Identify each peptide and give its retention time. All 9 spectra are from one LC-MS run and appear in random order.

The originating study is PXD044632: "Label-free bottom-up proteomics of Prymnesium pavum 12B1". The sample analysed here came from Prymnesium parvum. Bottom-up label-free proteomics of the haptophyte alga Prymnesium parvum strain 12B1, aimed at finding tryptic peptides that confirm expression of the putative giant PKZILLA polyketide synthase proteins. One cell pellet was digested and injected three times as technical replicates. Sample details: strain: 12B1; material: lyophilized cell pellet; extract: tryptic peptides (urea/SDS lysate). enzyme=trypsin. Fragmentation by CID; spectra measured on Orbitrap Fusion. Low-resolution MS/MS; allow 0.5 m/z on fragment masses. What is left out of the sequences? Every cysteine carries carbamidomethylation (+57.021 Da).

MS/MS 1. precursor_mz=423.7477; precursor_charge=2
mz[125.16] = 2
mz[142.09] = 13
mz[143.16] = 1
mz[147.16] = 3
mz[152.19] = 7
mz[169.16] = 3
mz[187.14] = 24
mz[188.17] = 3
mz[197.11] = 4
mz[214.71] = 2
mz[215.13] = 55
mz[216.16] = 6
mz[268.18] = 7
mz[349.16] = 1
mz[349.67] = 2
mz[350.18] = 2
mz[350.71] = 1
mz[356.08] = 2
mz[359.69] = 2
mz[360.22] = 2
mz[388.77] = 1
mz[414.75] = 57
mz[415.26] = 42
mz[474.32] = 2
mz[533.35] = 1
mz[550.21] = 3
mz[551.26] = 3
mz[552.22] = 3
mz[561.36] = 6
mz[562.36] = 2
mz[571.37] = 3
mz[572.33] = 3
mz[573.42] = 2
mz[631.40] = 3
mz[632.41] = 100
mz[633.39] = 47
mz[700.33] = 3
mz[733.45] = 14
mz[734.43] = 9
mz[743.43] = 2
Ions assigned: 147.16 [y1], 561.36 [y5], 632.41 [y6], 733.45 [y7], 215.13 [b2], 700.33 [b7], 197.11 [b2-H2O], 268.18 [b3-H2O], 187.14 [a2], 414.75 [precursor-H2O++], 562.36 [y5 isotope], 633.39 [y6 isotope], 734.43 [y7 isotope]
Best hit: LTASDLVK
Conf.: 99%
Retention time: 54.4 min

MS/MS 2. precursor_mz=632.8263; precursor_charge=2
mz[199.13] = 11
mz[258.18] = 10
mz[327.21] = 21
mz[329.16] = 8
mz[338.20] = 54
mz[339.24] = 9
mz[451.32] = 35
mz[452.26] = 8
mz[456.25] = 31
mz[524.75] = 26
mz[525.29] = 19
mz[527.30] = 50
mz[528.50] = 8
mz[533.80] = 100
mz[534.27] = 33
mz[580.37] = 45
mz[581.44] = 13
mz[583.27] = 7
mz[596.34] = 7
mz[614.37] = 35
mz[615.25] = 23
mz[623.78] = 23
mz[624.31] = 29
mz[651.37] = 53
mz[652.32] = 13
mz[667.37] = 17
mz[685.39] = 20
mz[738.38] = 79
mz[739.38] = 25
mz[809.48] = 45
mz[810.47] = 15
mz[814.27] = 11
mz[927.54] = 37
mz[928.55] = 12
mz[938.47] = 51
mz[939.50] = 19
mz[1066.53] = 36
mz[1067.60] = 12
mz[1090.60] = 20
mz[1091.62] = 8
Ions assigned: 338.20 [y2], 451.32 [y3], 580.37 [y4], 651.37 [y5], 738.38 [y6], 809.48 [y7], 938.47 [y8], 1066.53 [y9], 533.80 [y9++], 583.27 [y10++], 199.13 [b2], 327.21 [b3], 456.25 [b4], 527.30 [b5], 614.37 [b6], 685.39 [b7], 814.27 [b8], 927.54 [b9], 1090.60 [b10], 524.75 [y9-H2O++], 596.34 [b6-H2O], 667.37 [b7-H2O], 623.78 [precursor-H2O++], 452.26 [y3 isotope], 581.44 [y4 isotope], 652.32 [y5 isotope], 739.38 [y6 isotope], 810.47 [y7 isotope], 928.55 [b9 isotope], 939.50 [y8 isotope], 1067.60 [y9 isotope], 1091.62 [b10 isotope]
Best hit: VVQEASAELYR
Conf.: 99%
Retention time: 51.4 min

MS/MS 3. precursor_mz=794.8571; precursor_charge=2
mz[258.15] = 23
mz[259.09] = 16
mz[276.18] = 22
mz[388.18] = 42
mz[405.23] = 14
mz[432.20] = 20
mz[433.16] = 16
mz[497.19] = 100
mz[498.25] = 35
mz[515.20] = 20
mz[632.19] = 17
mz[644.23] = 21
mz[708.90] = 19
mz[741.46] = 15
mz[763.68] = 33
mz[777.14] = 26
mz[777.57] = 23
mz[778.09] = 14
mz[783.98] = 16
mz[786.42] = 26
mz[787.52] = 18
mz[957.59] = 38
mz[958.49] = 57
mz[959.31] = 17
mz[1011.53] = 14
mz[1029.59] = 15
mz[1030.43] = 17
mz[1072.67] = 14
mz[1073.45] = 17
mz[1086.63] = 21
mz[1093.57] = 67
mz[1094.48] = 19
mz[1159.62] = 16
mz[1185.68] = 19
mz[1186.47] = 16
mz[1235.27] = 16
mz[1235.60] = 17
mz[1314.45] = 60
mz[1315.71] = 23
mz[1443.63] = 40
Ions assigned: 276.18 [y2], 405.23 [y3], 957.59 [y8], 515.20 [y9++], 644.23 [y11++], 432.20 [b3], 632.19 [b5], 258.15 [y2-H2O], 388.18 [y3-NH3], 1011.53 [y9-NH3]
Best hit: [+42.0106]-MEEEAPAREVEEK
Conf.: 99%
Retention time: 55.8 min

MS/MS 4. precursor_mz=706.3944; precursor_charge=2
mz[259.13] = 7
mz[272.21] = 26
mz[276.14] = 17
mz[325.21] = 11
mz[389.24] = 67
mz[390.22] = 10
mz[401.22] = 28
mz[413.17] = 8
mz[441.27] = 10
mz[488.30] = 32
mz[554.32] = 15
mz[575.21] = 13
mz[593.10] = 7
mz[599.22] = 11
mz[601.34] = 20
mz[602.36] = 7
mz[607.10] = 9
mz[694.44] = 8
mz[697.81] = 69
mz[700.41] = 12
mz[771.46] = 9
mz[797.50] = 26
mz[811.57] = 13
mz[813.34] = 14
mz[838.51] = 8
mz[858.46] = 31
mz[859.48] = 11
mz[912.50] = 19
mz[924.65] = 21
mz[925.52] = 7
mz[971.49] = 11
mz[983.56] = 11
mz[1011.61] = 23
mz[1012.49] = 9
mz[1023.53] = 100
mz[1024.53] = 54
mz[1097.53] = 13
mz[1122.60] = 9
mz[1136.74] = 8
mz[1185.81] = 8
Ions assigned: 272.21 [y2], 401.22 [y3], 488.30 [y4], 601.34 [y5], 700.41 [y6], 771.46 [y7], 858.46 [y8], 971.49 [y9], 607.10 [y11++], 441.27 [b4], 554.32 [b5], 811.57 [b8], 924.65 [b9], 1011.61 [b10], 694.44 [b7-H2O], 1122.60 [b11-H2O], 413.17 [a4], 983.56 [a10], 697.81 [precursor-H2O++], 602.36 [y5 isotope], 859.48 [y8 isotope], 925.52 [b9 isotope], 1012.49 [b10 isotope]
Best hit: AQQLISAVLSEPR
Conf.: 99%
Retention time: 86.5 min

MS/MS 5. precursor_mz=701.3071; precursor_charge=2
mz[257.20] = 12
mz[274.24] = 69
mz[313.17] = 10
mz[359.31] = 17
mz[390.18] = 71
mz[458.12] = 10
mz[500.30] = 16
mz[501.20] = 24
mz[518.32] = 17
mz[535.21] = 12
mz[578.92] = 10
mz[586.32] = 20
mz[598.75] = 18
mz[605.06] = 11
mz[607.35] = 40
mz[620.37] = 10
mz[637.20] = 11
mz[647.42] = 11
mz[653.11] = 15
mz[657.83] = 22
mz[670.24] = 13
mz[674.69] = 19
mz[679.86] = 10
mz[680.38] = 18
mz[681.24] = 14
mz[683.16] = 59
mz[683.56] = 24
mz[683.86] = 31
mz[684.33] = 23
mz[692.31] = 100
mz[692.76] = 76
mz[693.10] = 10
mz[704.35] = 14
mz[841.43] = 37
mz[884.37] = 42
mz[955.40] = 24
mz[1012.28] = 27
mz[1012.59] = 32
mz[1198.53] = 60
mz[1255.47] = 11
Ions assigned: 390.18 [y3], 518.32 [y4], 647.42 [y5], 704.35 [y6], 841.43 [y7], 955.40 [y8], 535.21 [y9++], 578.92 [y10++], 607.35 [y11++], 657.83 [y12++], 884.37 [b9], 1012.59 [b10], 1198.53 [b11], 1255.47 [b12], 500.30 [y4-H2O], 501.20 [y4-NH3], 680.38 [b7-H2O], 692.31 [precursor-H2O++]
Best hit: STGSNNHGEQWGK
Conf.: 99%
Retention time: 12.0 min

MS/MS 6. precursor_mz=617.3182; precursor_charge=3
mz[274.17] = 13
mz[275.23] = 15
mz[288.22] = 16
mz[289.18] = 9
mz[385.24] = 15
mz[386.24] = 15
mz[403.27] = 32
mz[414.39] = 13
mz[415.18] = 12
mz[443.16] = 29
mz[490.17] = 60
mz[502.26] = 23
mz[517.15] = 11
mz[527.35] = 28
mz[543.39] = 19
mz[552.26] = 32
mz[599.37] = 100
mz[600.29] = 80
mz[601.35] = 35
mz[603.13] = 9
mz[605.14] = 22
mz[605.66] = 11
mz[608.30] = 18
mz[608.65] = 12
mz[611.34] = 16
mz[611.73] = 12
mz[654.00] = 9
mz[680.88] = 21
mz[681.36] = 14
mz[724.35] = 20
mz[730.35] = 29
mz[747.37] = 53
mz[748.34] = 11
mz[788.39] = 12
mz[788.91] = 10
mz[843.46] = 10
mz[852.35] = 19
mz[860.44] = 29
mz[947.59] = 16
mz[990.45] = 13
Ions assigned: 275.23 [y2], 403.27 [y3], 490.17 [y4], 747.37 [y6], 860.44 [y7], 947.59 [y8], 414.39 [b4], 527.35 [b5], 990.45 [b10], 552.26 [b11++], 680.88 [b13++], 724.35 [b14++], 788.39 [b15++], 385.24 [y3-H2O], 730.35 [y6-NH3], 543.39 [b11-H2O++], 386.24 [y3-NH3 or a4], 843.46 [y7-NH3 or b16-H2O++], 852.35 [b16++ or y16-H2O++], 611.34 [precursor-H2O+++], 748.34 [y6 isotope]
Best hit: KDVALSSTTSLEQSQQK
Conf.: 99%
Retention time: 42.8 min

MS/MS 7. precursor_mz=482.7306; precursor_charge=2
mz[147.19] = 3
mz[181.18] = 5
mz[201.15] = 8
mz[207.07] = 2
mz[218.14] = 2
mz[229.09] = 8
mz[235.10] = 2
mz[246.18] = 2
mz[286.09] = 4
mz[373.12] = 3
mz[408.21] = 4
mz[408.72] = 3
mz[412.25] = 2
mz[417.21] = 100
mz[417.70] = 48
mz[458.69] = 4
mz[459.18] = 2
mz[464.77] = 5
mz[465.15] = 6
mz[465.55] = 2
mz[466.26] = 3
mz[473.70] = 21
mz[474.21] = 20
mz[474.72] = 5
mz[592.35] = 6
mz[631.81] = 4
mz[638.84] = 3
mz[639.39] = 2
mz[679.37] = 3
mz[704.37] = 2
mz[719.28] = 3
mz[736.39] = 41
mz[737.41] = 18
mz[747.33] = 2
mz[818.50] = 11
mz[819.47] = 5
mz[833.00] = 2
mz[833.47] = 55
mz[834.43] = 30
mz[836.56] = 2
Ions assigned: 147.19 [y1], 218.14 [y2], 246.18 [y4++], 592.35 [y5], 679.37 [y6], 736.39 [y7], 833.47 [y8], 417.21 [y8++], 229.09 [b2], 286.09 [b3], 373.12 [b4], 747.33 [b7], 818.50 [b8], 473.70 [precursor-H2O++], 737.41 [y7 isotope], 819.47 [b8 isotope], 834.43 [y8 isotope]
Best hit: MPGSTCLAK
Conf.: 99%
Retention time: 32.6 min

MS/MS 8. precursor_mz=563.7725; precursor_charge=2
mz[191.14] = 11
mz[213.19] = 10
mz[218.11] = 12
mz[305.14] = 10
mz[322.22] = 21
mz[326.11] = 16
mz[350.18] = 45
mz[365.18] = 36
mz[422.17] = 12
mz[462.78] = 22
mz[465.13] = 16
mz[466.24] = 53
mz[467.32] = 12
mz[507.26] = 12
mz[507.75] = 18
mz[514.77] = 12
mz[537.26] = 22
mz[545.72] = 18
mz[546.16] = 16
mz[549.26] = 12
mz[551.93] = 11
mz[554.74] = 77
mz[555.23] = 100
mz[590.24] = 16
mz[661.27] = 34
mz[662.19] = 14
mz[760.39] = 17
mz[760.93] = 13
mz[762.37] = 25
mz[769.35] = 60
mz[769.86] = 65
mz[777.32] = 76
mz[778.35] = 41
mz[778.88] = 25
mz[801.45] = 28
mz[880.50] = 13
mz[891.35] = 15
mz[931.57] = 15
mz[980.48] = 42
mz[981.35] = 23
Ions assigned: 218.11 [y2], 365.18 [y3], 466.24 [y4], 537.26 [y5], 507.75 [y9++], 590.24 [b5], 661.27 [b6], 762.37 [b7], 980.48 [b9], 326.11 [b3-H2O], 891.35 [b8-H2O], 555.23 [precursor-H2O++], 467.32 [y4 isotope], 662.19 [b6 isotope], 981.35 [b9 isotope]
Best hit: [+42.0106]-ATEM[+15.9949]VATFAK
Conf.: 99%
Retention time: 71.3 min

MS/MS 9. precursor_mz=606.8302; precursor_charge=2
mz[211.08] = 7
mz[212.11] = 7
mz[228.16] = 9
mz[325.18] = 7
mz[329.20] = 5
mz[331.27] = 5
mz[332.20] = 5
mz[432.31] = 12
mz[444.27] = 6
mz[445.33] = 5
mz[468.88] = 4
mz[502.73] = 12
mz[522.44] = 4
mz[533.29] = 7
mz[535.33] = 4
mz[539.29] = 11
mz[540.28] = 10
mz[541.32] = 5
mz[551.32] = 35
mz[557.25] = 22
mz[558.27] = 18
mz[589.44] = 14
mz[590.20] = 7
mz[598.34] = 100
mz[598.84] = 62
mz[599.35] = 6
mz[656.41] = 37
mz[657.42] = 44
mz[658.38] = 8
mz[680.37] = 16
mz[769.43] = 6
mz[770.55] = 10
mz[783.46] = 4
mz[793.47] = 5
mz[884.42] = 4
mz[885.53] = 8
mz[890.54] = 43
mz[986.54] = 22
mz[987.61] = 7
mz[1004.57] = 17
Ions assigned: 331.27 [y3], 656.41 [y6], 769.43 [y7], 884.42 [y8], 228.16 [b2], 329.20 [b3], 444.27 [b4], 557.25 [b5], 211.08 [b2-NH3], 539.29 [b5-H2O]
Best hit: LNTDLPLDGVR
Conf.: 99%
Retention time: 77.1 min